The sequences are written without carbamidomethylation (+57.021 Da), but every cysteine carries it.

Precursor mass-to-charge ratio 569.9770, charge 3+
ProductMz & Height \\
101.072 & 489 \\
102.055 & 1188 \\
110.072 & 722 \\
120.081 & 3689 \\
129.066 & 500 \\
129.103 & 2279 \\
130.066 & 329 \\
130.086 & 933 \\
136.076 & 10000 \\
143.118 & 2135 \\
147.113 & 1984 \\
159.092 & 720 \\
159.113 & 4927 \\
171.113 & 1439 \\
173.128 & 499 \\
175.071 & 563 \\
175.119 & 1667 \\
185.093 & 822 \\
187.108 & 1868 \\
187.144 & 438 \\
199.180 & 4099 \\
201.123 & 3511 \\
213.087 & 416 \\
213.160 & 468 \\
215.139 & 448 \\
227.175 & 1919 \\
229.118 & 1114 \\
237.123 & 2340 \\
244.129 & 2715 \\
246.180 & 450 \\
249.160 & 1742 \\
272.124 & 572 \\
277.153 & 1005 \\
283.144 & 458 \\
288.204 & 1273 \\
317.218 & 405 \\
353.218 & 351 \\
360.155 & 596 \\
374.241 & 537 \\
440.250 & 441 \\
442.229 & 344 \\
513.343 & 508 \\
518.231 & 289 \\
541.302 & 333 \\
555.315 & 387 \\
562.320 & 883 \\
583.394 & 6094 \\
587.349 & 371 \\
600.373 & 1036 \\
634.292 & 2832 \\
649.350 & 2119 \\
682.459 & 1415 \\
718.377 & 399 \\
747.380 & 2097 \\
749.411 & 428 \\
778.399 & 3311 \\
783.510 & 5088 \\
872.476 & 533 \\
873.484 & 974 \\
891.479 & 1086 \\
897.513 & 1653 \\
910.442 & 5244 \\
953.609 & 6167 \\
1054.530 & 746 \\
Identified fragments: 147.113 -> y1 +K | 246.180 -> y2 +V | 317.218 -> y3 +A | 159.113 -> y3++ | 374.241 -> y4 +G | 562.320 -> y6 +ST | 649.350 -> y7 +S | 778.399 -> y8 +E | 891.479 -> y9 +I | 171.113 -> b2 +VA | 442.229 -> b5 +VGD | 541.302 -> b6 +V | 129.103 -> y1-H2O | 130.086 -> y1-NH3 | 143.118 -> a2 | 272.124 -> internal VGD | 102.055 -> imm(E) | 136.076 -> imm(Y)
Suggested sequence: VAVGDVIYIESSTGAVK (near certain, 99%)
Calculated mass: 1706.9091 Da
Precursor mass error: +0.1 ppm
Share of listed intensity explained: 33%
Cleavages seen: 11 of 16
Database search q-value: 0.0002
Measured neutral mass: 1706.909 Da

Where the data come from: Biological source: Trypanosoma brucei. Recorded for this sample: material: cells; time: bloodstream form. The proteins had been digested by trypsin. Acquisition instrument: Q Exactive. Note that fragments of known charge are reported as if singly charged.